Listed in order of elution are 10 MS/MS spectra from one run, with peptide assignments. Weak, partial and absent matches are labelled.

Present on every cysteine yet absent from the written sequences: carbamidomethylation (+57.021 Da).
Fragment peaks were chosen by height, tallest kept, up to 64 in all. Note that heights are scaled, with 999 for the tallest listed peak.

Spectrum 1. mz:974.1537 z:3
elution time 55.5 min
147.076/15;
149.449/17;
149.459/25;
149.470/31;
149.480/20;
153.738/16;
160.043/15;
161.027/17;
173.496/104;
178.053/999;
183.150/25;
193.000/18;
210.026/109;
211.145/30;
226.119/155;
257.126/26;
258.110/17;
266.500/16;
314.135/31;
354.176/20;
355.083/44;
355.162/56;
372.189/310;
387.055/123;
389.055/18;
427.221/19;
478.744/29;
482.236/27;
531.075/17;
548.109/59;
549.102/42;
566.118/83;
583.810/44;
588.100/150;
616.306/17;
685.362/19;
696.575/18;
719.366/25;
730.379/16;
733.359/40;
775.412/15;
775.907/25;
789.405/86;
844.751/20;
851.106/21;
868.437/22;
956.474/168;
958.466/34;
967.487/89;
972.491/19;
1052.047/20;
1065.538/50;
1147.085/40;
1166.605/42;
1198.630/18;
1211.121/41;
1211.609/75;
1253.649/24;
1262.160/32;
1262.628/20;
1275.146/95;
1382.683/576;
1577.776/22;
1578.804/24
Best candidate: RPTEQQQPQPHHIPTSAPVYQQPQQ - 0.90
Formula: C127H194N40O40
Source protein: LIM and SH3 domain protein 1 (Lasp1, Q61792)
Location: 154-178
Protein's organism: Mus musculus
Observed mass: 2919.439 Da
Assignments: 147.076 [y1] | 257.126 [y2-H2O] | 258.110 [y2-NH3] | 355.162 [y3-NH3] | 372.189 [y3] | 482.236 [y4-H2O] | 789.405 [b13++] | 868.437 [b7] | 958.466 [b17-H2O++] | 967.487 [b17++] | 1065.538 [b19++] | 1147.085 [b20++] | 1211.121 [b21++] | 1275.146 [b22++] | 1382.683 [y24++] | 1577.776 [b13]

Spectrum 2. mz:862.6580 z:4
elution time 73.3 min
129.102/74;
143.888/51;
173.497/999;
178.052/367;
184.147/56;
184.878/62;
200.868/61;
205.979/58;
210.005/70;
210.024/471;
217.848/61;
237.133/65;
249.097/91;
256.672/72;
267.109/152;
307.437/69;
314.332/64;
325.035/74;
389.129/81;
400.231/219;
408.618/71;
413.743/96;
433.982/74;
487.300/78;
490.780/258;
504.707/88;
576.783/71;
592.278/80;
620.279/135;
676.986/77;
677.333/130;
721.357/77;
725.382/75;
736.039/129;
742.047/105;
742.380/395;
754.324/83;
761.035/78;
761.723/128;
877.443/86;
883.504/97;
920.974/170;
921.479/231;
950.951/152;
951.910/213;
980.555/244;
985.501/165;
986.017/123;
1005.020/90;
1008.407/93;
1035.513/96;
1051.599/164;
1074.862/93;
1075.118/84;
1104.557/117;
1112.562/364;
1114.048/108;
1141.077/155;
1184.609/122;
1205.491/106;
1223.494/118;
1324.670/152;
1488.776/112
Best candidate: EHPAGGASGEDASGPGTQSETAGKTDAPGPELQALR isolated at M+1 - 0.90
Formula: C141H224N44O57
Source protein: Nuclear mitotic apparatus protein 1 (Numa1, E9Q7G0)
Location: 1087-1122
Protein's organism: Mus musculus
Observed mass: 3446.603 Da (M+1 peak)
Assignments: 249.097 [b2-H2O] | 267.109 [b2] | 389.129 [int(SGED)] | 413.743 [y7++] | 487.300 [y4] | 490.780 [y9++] | 504.707 [b11++] | 620.279 [b7] | 742.047 [y22+++] | 742.380 [y22+++ 13C] | 883.504 [y8] | 920.974 [y18++] | 921.479 [y18++ 13C] | 980.555 [y9] | 1008.407 [b11] | 1035.513 [y20++] | 1051.599 [y10] | 1112.562 [y22++] | 1141.077 [y23++] | 1184.609 [y24++] | 1205.491 [b14-H2O] | 1223.494 [b14]

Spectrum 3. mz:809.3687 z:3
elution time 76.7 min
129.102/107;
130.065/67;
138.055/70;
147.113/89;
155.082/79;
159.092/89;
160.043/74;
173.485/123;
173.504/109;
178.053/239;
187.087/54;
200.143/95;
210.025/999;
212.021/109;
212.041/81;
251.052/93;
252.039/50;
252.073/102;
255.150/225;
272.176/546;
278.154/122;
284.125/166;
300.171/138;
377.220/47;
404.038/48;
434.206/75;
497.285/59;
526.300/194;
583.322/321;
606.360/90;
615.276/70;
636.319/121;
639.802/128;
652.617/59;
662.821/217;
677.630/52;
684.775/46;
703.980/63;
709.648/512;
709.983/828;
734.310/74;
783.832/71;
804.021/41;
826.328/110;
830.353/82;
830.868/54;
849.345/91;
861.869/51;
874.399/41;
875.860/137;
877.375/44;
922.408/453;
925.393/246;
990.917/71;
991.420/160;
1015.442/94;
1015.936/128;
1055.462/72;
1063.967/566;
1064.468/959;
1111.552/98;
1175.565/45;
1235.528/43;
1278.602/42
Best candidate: WLPGEPSHEN[+0.9840]NRQEDCVVMK - 0.85
Formula: C102H156N30O35S2
Source protein: Macrophage mannose receptor 1 (Mrc1, Q61830)
Location: 448-467
Protein's organism: Mus musculus
Observed mass: 2425.084 Da
Assignments: 129.102 [y1-H2O] | 147.113 [y1] | 159.092 [immonium W] | 272.176 [a2] | 278.154 [y2] | 284.125 [int(PGE)] | 300.171 [b2] | 377.220 [y3] | 636.319 [y5] | 639.802 [y10++] | 709.648 [y18+++] | 709.983 [y18+++ 13C] | 830.353 [y13++] | 922.408 [y15++] | 991.420 [y8-NH3] | 1015.442 [y17++] | 1015.936 [y17++ 13C] | 1055.462 [y18-NH3++] | 1063.967 [y18++] | 1064.468 [y18++ 13C] | 1278.602 [y10]

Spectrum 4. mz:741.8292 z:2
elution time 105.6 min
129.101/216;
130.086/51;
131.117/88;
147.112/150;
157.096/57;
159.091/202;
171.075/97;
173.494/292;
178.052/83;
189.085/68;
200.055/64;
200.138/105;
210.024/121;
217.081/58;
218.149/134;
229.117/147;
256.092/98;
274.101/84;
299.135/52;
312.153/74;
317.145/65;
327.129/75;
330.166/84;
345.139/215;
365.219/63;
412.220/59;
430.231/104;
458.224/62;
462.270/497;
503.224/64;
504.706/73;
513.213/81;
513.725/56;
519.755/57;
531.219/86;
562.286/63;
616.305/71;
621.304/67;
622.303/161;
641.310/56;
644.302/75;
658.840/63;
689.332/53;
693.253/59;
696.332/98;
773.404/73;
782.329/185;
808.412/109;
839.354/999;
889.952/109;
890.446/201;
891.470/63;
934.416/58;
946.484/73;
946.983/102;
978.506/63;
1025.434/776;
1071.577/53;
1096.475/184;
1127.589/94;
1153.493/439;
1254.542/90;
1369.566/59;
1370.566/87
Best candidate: LN[+0.9840]TGAWGCCPFAK - 0.99
Formula: C65H95N17O19S2
Source protein: Progranulin (Grn, P28798)
Location: 297-309
Protein's organism: Mus musculus
Observed mass: 1481.644 Da
Assignments: 129.101 [y1-H2O] | 130.086 [y1-NH3] | 147.112 [y1] | 159.091 [immonium W] | 189.085 [int(N[+0.9840]T-CO)] | 200.138 [y2-H2O] | 217.081 [int(N[+0.9840]T)] | 218.149 [y2] | 229.117 [b2] | 256.092 [int(N[+0.9840]TG-H2O)] | 274.101 [int(N[+0.9840]TG)] | 312.153 [b3-H2O] | 330.166 [b3] | 345.139 [int(N[+0.9840]TGA)] | 365.219 [y3] | 430.231 [a5] | 458.224 [b5] | 462.270 [y4] | 504.706 [y8-NH3++] | 513.213 [y8++] | 616.305 [a6] | 622.303 [y5] | 644.302 [b6] | 782.329 [y6] | 839.354 [y7] | 1025.434 [y8] | 1096.475 [y9] | 1153.493 [y10] | 1254.542 [y11] | 1369.566 [y12] | 1370.566 [y12 13C]

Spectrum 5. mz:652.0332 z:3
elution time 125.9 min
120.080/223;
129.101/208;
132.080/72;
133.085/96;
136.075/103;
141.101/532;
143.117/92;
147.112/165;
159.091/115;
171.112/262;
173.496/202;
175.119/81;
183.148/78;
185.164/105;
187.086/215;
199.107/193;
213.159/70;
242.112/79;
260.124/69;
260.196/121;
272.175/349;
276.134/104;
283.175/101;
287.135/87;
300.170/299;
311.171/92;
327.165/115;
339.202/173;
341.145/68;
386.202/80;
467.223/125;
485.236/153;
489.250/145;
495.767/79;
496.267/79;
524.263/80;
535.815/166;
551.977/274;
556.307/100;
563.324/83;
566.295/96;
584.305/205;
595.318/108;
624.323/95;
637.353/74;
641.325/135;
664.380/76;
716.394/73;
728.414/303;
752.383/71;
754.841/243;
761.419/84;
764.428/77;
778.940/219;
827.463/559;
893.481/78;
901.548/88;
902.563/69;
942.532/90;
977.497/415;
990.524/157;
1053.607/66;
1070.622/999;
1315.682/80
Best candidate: LWPTGASAVPLVSREELK isolated at M+1 - 0.90
Formula: C89H145N23O26
Source protein: Receptor-interacting serine/threonine-protein kinase 3 (Ripk3, Q9QZL0)
Location: 6-23
Protein's organism: Mus musculus
Observed mass: 1953.078 Da (M+1 peak)
Assignments: 129.101 [y1-H2O] | 147.112 [y1] | 159.091 [immonium W] | 260.196 [y2] | 272.175 [a2] | 287.135 [int(GASA)] | 300.170 [b2] | 327.165 [int(PTGA)] | 485.236 [int(PTGASA)] | 535.815 [y9++] | 551.977 [y16+++] | 664.380 [y12++] | 728.414 [y14++] | 761.419 [y6] | 778.940 [y15++] | 827.463 [y16++] | 1053.607 [y9-NH3] | 1070.622 [y9]

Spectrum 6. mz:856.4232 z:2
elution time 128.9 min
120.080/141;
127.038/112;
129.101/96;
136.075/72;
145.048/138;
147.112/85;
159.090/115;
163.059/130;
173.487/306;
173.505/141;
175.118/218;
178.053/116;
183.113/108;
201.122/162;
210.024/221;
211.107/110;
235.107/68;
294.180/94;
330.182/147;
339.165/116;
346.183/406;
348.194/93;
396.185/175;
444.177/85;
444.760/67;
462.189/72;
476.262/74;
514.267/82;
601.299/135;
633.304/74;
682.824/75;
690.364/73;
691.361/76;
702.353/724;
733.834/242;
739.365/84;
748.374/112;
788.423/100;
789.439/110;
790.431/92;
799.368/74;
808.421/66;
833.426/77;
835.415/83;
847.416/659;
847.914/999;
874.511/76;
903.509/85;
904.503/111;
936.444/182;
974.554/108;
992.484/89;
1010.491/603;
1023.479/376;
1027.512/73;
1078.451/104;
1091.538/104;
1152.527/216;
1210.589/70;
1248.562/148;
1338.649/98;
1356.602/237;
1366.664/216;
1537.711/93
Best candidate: FSLVGIAGQDLNEGNR and a sodium ion in place of a proton (+21.982 Da), position not fixed by the fragments - 0.30
Observed mass: 1710.832 Da
Assignments: 120.080 [immonium F] | 175.118 [y1] | 183.113 [int(SL-H2O)] | 201.122 [int(SL)] | 235.107 [b2] | 330.182 [b3-H2O] | 346.183 [y3] | 348.194 [b3] | 633.304 [y12++] | 682.824 [y13++] | 702.353 [y6] | 739.365 [y14++] | 847.416 [prec-H2O++] | 847.914 [prec-NH3++] | 992.484 [b10-H2O] | 1010.491 [b10] | 1078.451 [y10-NH3] | 1248.562 [y12-NH3] | 1366.664 [b13] | 1537.711 [b15]

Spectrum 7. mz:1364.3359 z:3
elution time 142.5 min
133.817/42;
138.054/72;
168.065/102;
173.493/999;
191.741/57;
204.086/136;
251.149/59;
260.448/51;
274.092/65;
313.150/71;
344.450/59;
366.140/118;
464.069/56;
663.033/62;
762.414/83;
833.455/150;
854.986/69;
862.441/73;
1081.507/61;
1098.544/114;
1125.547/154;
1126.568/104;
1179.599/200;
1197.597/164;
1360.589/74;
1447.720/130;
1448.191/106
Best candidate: IHITETSTNTVPNTSPTAASASADLN[+0.9840]GQAIYEACQTILK isolated at M+1 - 0.45; alternatively IHITETSTNTVPN[+0.9840]TSPTAASASADLNGQAIYEACQTILK isolated at M+1 - 0.10
Observed mass: 4089.986 Da (M+1 peak)
Assignments for the first candidate: 251.149 [b2] | 313.150 [int(PNT)] | 762.414 [y6] | 833.455 [y7] | 1081.507 [b10-NH3] | 1098.544 [b10] | 1125.547 [y9] | 1179.599 [b11-H2O] | 1197.597 [b11]

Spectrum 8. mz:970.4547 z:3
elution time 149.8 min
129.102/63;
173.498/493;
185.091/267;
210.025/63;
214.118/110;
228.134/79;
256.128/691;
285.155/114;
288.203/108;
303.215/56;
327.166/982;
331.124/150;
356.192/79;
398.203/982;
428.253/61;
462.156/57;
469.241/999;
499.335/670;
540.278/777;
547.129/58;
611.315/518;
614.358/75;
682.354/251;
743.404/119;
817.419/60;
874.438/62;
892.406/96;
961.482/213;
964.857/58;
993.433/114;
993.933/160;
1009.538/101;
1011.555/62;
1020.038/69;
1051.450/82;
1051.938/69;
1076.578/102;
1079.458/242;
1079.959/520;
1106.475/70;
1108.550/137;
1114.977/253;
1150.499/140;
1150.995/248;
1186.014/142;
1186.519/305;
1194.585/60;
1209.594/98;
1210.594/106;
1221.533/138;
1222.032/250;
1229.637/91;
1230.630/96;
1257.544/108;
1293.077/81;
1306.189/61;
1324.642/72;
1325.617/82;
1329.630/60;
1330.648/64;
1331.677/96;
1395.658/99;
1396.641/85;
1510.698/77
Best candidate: NLAGVPGGEKCNSNNDYEDPEFQLLK isolated at M+1 - 0.60
Observed mass: 2908.342 Da (M+1 peak)
Assignments: 129.102 [y1-H2O] | 228.134 [b2] | 356.192 [b4] | 993.433 [y16++] | 993.933 [y16++ 13C] | 1150.499 [y19++] | 1150.995 [y19++ 13C] | 1396.641 [y11] | 1510.698 [y12]

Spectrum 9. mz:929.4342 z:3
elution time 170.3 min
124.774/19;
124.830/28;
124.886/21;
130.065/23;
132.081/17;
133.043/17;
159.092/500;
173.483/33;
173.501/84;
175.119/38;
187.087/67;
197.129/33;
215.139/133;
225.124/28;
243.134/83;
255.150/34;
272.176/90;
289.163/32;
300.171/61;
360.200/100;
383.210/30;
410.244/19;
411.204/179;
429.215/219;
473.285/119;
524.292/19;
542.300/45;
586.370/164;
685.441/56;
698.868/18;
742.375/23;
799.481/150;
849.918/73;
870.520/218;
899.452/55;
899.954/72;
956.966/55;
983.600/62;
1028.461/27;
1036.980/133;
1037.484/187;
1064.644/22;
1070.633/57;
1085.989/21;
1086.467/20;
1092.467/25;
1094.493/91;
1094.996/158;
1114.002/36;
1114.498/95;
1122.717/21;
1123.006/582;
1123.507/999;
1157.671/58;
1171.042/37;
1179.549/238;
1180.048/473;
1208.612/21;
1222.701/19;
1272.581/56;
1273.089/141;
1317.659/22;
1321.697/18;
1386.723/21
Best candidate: no confident match
Observed mass: 2785.281 Da

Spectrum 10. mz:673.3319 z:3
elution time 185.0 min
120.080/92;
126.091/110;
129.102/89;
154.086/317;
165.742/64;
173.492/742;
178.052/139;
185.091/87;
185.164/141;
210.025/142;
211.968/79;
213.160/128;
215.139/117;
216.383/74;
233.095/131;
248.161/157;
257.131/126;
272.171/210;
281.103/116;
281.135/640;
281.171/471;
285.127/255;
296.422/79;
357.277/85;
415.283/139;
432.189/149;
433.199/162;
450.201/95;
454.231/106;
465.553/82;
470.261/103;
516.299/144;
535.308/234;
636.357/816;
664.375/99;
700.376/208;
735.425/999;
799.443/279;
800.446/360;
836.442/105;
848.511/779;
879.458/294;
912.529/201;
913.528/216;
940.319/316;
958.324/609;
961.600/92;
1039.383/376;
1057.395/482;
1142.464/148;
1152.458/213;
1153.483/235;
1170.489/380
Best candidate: EMSCIAEDVIIVTSSLTK + a sodium ion in place of a proton (+21.982 Da) (site open) - 0.40
Observed mass: 2016.974 Da
Assignments: 129.102 [y1-H2O] | 185.164 [int(VI-CO)] | 213.160 [int(VI)] | 215.139 [int(LT)] | 233.095 [a2] | 248.161 [y2] | 432.189 [int(SCIA)] | 535.308 [y5] | 636.357 [y6] | 735.425 [y7] | 848.511 [y8] | 879.458 [y16++] | 940.319 [b8-H2O] | 958.324 [b8] | 961.600 [y9] | 1039.383 [b9-H2O] | 1057.395 [b9] | 1152.458 [b10-H2O] | 1170.489 [b10]

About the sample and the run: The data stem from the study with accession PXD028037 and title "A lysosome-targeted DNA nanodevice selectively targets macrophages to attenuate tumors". The sample material stems from Mus musculus. The study asks why tumor-associated macrophages cross-present antigens poorly, linking this to hyperactive lysosomal cysteine protease activity, and tests a lysosome-targeted DNA nanodevice (E64-DNA) that inhibits these proteases in mouse tumor models. Proteomics compared whole-cell lysates of M1 and M2 bone marrow-derived macrophages and sorted M1-like and M2-like tumor-associated macrophages. Digestion: trypsin. These are HCD spectra acquired on Orbitrap Fusion Lumos.